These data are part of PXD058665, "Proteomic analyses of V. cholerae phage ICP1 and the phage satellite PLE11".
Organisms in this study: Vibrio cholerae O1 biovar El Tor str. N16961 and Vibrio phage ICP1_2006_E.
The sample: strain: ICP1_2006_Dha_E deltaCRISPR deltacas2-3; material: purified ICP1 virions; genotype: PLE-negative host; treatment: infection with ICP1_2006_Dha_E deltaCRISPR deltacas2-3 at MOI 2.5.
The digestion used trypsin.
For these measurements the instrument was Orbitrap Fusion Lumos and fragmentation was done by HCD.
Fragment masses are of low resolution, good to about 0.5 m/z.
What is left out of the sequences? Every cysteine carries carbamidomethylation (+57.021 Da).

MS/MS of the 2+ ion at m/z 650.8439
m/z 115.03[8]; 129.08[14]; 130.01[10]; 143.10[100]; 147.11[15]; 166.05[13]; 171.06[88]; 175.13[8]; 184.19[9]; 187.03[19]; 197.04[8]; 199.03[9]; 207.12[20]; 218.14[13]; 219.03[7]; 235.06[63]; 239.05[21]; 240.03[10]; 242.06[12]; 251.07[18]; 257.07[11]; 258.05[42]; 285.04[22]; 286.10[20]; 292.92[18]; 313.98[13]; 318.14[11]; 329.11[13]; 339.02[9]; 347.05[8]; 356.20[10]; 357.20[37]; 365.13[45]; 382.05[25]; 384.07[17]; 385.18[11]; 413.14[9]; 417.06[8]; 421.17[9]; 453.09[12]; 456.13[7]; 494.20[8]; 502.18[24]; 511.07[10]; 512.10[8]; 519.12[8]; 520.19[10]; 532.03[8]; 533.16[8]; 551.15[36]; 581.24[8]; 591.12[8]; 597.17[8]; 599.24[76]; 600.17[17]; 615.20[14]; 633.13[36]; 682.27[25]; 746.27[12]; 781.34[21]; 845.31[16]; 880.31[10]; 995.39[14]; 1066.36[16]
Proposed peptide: VAADVVM[+15.9949]PHFAK
How sure: 99%
PTMs: oxidation on M7; Formula: C59H93N15O16S; Monoisotopic mass: 1299.6645 Da; Precursor error: +6.7 ppm; Source protein: Uncharacterized protein ORF79 (ORF79, F1D1A1); Position in protein: 35-46
Fragment annotation: y1 147.11; y2 218.14; y3 365.13; y4 502.18; y5 599.24; y6 746.27; y7 845.31; b2 171.06; b3 242.06; b4 357.20; b5 456.13; y1-H2O 129.08; y3-H2O 347.05; y5-H2O 581.24; b4-H2O 339.02; b8-H2O 781.34; a2 143.10; a4 329.11; y5 isotope 600.17